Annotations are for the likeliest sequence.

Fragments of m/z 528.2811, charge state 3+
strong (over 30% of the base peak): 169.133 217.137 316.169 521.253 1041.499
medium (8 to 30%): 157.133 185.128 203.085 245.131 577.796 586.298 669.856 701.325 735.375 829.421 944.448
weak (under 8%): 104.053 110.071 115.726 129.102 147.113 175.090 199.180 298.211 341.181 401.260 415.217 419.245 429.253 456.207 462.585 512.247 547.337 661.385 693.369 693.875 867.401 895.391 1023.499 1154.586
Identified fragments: 104.05 Imm-M; 129.10 y1-H2O; 147.11 y1; 157.13 int. AL-CO; 175.09 int. MA-CO; 185.13 int. AL; 203.09 int. MA; 217.14 a2; 245.13 b2; 298.21 int. ALI; 316.17 b3; 341.18 int. PDK; 401.26 a4; 415.22 y7²⁺; 429.25 b4; 456.21 int. PDKD; 512.25 y9-H2O²⁺; 521.25 y9²⁺; 577.80 y10²⁺; 586.30 y5; 669.86 y12²⁺; 701.33 y6; 735.38 y13²⁺; 829.42 y7; 944.45 y8; 1041.50 y9; 1154.59 y10
Likeliest peptide: IMALIPDKDWN[Ammonia-loss]GVK, probability 70%
Measured neutral mass: 1581.821 Da

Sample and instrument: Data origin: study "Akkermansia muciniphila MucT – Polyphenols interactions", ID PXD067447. Taxon: Akkermansia muciniphila ATCC BAA-835. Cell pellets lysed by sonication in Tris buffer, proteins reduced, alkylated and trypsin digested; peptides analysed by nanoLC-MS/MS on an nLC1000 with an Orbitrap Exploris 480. Sample details: strain: MucT (ATCC BAA-835); material: cells; medium: basal medium; treatment: vehicle control; time: 21 h. Proteins were proteolysed with trypsin. Note that the data were acquired on Orbitrap Exploris 480 with HCD fragmentation.